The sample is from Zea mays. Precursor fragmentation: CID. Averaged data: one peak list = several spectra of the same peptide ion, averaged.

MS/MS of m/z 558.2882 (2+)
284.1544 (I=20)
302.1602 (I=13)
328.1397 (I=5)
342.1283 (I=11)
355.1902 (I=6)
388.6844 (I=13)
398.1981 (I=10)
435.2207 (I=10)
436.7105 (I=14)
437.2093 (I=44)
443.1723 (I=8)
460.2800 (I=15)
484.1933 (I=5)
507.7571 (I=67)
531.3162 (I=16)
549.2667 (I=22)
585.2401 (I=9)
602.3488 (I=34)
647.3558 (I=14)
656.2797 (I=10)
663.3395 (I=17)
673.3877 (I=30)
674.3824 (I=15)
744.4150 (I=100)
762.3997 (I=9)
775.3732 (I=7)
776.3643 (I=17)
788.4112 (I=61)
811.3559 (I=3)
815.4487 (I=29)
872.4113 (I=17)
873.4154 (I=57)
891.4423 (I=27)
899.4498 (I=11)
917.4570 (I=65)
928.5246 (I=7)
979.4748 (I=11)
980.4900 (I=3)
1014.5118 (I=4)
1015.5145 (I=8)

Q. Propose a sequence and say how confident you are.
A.
* TPEDAAAATLR, 0.99

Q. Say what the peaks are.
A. 460.2800 -> y4+, 531.3162 -> y5+, 602.3488 -> y6+, 673.3877 -> y7+, 788.4112 -> y8+, 917.4570 -> y9+, 1014.5118 -> y10+, 507.7571 -> y10++, 328.1397 -> b3+, 443.1723 -> b4+, 585.2401 -> b6+, 656.2797 -> b7+, 899.4498 -> y9-H2O+, 549.2667 -> precursor-H2O++, 342.1283 -> PED internal, 484.1933 -> PEDAA internal, 674.3824 -> y7+ M+1

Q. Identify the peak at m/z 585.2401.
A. The m/z 585.2401 peak is b6+, meaning the first 6 residues (TPEDAA), charge 1+.

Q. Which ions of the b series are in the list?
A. b3, b4, b6 and b7.